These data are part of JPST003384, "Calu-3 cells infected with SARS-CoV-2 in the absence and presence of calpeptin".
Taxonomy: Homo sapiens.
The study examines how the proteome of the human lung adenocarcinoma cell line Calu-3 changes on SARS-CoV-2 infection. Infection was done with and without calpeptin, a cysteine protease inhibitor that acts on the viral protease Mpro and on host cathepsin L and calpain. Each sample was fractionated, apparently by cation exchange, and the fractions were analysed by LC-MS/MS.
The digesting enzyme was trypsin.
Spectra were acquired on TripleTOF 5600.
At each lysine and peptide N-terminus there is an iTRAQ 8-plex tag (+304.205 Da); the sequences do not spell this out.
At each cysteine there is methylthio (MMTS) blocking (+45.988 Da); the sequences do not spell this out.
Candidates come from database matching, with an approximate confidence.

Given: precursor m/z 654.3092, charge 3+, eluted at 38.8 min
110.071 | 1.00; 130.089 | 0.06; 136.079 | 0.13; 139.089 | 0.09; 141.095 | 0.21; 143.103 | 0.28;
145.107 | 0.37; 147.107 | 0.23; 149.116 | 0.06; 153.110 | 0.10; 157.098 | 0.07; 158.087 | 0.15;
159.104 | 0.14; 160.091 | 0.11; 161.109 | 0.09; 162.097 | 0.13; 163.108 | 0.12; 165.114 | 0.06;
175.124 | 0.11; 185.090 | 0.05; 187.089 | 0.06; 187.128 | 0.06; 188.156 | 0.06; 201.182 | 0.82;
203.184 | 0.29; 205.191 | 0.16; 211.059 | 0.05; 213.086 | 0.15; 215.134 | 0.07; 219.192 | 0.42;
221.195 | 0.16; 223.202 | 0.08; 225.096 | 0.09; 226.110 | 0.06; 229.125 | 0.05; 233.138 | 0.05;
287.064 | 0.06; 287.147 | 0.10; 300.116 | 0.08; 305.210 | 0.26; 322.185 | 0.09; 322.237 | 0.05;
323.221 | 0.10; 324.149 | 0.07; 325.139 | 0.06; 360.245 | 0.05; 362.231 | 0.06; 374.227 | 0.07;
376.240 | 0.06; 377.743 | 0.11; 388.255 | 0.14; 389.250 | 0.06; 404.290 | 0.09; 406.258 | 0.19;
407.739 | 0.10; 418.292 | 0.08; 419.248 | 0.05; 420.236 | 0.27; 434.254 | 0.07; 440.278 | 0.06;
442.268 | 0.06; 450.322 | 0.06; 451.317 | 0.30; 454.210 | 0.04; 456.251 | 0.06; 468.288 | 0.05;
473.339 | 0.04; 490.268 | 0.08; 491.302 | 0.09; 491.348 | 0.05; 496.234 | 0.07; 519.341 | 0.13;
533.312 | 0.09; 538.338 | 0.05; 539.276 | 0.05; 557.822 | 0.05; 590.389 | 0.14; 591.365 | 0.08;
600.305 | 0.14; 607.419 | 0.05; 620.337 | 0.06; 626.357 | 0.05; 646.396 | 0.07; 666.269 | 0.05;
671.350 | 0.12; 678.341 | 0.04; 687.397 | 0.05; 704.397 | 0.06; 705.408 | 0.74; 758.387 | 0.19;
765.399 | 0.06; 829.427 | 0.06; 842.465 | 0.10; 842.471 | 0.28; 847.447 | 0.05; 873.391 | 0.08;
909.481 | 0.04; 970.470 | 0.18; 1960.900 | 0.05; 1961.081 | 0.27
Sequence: TIADHCPDSACK (prob. 99%)
Modified residues: only the fixed ones; Bonds covered: 8 of 11; Taxon: Homo sapiens; Neutral mass: 1959.906 Da
Ion assignments:
imm(H) 110.071
b4+ 705.408
y1+ 451.317
intact tag 305.210
y4+ 758.387
b1+ 406.258
y6+ 970.470
b2+ 519.341
y3+ 671.350
b5+ 842.465
int PDS 300.116
b6++ 496.234
b4-H2O+ 687.397
a2+ 491.348